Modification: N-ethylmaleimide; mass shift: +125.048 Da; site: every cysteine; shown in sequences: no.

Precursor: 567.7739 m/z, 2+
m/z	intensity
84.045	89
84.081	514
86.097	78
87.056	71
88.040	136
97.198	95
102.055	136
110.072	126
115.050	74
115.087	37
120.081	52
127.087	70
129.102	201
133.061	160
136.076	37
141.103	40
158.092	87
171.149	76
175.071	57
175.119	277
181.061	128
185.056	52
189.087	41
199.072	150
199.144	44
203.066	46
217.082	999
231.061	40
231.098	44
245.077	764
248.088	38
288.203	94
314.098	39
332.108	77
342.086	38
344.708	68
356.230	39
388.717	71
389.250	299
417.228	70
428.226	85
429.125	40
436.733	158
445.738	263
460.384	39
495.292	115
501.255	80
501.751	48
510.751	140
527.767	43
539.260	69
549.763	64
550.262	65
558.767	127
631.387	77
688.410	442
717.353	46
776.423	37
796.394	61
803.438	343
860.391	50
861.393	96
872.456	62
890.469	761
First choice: DESDGK[GG]TLR (confidence 0.99)
Mods: a diglycine remnant of ubiquitin on K6; Calculated mass: 1133.5313 Da; Precursor mass error: +1.7 ppm; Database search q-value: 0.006; Protein: SHSP domain-containing protein (hsp-25, Q17849); Residues: 132-140; Taxon: Caenorhabditis elegans; Measured neutral mass: 1133.533 Da; Stretches of unproven order: D1-E2
Matched peaks: y1 at 175.119; y2 at 288.203; y3 at 389.250; y4 at 631.387; y5 at 688.410; y5++ at 344.708; y6 at 803.438; y7 at 890.469; y7++ at 445.738; b2 at 245.077; b3 at 332.108; y1-NH3 at 158.092; y7-H2O at 872.456; y7-H2O++ at 436.733; y8-H2O++ at 501.255; y8-NH3++ at 501.751; b3-H2O at 314.098; b4-H2O at 429.125; a1 at 88.040; a2 at 217.082; p-H2O++ at 558.767; internal-SD-CO at 175.071; internal-SD-H2O at 185.056; internal-SD at 203.066; immonium E-H2O at 84.045; immonium L/I at 86.097; immonium E at 102.055

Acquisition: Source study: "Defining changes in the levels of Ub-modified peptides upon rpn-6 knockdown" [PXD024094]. This sample is of Caenorhabditis elegans origin. Protease: trypsin. Instrument used: Q Exactive HF. Fragmentation used: HCD.